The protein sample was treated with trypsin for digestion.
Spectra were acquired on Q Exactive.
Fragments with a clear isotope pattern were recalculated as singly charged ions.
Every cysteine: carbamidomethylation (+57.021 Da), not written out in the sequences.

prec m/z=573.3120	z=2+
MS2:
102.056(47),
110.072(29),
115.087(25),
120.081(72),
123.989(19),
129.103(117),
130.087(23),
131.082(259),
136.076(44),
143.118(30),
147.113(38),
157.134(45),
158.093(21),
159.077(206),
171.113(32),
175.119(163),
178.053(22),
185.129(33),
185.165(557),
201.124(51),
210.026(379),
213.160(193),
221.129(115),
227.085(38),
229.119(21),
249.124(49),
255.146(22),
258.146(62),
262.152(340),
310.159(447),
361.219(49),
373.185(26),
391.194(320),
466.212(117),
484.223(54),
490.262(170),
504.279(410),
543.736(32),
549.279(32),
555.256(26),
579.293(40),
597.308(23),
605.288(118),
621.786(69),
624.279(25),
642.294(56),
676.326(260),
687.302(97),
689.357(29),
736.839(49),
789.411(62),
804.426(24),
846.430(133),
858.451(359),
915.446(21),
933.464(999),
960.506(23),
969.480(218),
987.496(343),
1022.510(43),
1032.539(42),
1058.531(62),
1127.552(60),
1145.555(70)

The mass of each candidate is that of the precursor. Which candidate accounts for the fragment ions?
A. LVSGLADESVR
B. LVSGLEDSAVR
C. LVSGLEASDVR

Answer A: LVSGLADESVR. Matched b and y ions stand at 10 for A, 7 for B and 7 for C.

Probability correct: 0.99
Annotated peaks: [(175.12, "y1"), (361.22, "y3"), (490.26, "y4"), (605.29, "y5"), (676.33, "y6"), (789.41, "y7"), (846.43, "y8"), (933.46, "y9"), (1032.54, "y10"), (213.16, "b2"), (158.09, "y1-NH3"), (915.45, "y9-H2O"), (185.17, "a2"), (258.15, "int. SGL"), (102.06, "imm. E")]